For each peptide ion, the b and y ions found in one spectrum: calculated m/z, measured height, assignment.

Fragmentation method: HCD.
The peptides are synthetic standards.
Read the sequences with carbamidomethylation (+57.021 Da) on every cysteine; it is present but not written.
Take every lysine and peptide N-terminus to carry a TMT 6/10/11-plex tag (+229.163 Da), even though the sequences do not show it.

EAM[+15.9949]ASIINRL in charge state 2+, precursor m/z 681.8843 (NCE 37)
288.203   9 <y2>
359.213   100 <b1>
402.246   41 <y3>
430.250   47 <b2>
515.330   12 <y4>
577.285   9 <b3>
616.337   22 <b9²⁺>
628.414   22 <y5>
648.322   9 <b4>
715.446   25 <y6>
735.354   38 <b5>
786.483   44 <y7>
848.439   34 <b6>
933.519   6 <y8>
961.523   12 <b7>
1004.556   12 <y9>
1075.566   3 <b8>

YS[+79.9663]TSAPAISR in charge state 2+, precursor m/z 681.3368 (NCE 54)
175.119   100 <y1>
262.151   28 <y2>
272.166   7 <y5²⁺>
351.201   9 <y7²⁺>
375.235   7 <y3>
393.234   53 <b1>
446.272   5 <y4>
543.325   18 <y5>
614.362   4 <y6>

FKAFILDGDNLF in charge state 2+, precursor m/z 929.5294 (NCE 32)
279.170   2 <y2>
377.239   2 <b1>
589.889   12 <b6²⁺>
647.402   60 <b7²⁺>
675.913   4 <b8²⁺>
733.426   58 <b9²⁺>
734.497   3 <b2>
790.448   100 <b10²⁺>
805.534   4 <b3>
846.990   36 <b11²⁺>
952.602   7 <b4>
1065.686   9 <b5>
1178.770   5 <b6>
1293.797   6 <b7>
1350.819   1 <b8>
1465.846   4 <b9>
1579.888   3 <b10>

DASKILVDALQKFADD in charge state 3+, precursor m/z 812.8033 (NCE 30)
249.072   2 <y2>
345.197   10 <b1>
416.234   2 <b2>
430.766   6 <b4²⁺>
467.177   3 <y4>
487.308   23 <b5²⁺>
543.850   44 <b6²⁺>
593.384   40 <b7²⁺>
650.897   100 <b8²⁺>
686.416   31 <b9²⁺>
742.958   26 <b10²⁺>
806.987   14 <b11²⁺>
824.435   16 <y5>
952.494   15 <y6>
973.608   2 <b5>
985.616   6 <b12²⁺>
1046.606   8 <y15²⁺>
1065.578   9 <y7>
1136.615   28 <y8>
1251.642   14 <y9>
1300.788   2 <b8>
1350.710   5 <y10>
1463.794   2 <y11>

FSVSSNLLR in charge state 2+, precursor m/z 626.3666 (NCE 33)
175.119   100 <y1>
288.203   6 <y2>
377.239   35 <b1>
401.287   4 <y3>
464.271   15 <b2>
515.330   2 <y4>
563.339   17 <b3>
602.362   5 <y5>
650.371   9 <b4>
689.394   11 <y6>
737.403   6 <b5>
788.462   7 <y7>
851.446   28 <b6>
875.495   23 <y8>
964.530   23 <b7>
1077.614   14 <b8>

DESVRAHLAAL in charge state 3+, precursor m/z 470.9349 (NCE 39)
132.102   12 <y1>
203.139   6 <y2>
345.197   4 <b1>
408.724   9 <b5²⁺>
444.243   8 <b6²⁺>
474.240   2 <b2>
512.772   100 <b7²⁺>
561.272   2 <b3>
569.314   15 <b8²⁺>
604.833   11 <b9²⁺>
640.351   2 <b10²⁺>
660.340   1 <b4>
887.478   1 <b6>

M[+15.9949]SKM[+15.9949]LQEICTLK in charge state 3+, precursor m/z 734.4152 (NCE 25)
375.723   8 <y4²⁺>
376.276   53 <y1>
377.206   8 <b1>
411.251   4 <b3²⁺>
432.265   4 <y5²⁺>
484.769   8 <b4²⁺>
489.360   35 <y2>
541.311   21 <b5²⁺>
590.407   42 <y3>
605.340   42 <b6²⁺>
669.862   82 <b7²⁺>
726.404   86 <b8²⁺>
750.438   100 <y4>
806.419   32 <b9²⁺>
856.943   23 <b10²⁺>
863.522   50 <y5>
869.504   11 <y10²⁺>
913.020   20 <y11²⁺>
992.565   54 <y6>
1233.707   7 <y8>

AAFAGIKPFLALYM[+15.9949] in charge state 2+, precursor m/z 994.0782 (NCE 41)
166.053   24 <y1>
301.207   66 <b1>
329.117   20 <y2>
372.244   69 <b2>
519.313   48 <b3>
559.360   100 <b7²⁺>
590.350   34 <b4>
607.887   8 <b8²⁺>
647.371   61 <b5>
681.421   85 <b9²⁺>
737.963   72 <b10²⁺>
760.456   37 <b6>
773.482   63 <b11²⁺>
830.024   9 <b12²⁺>
1117.713   9 <b7>
1361.835   2 <b9>
1474.919   1 <b10>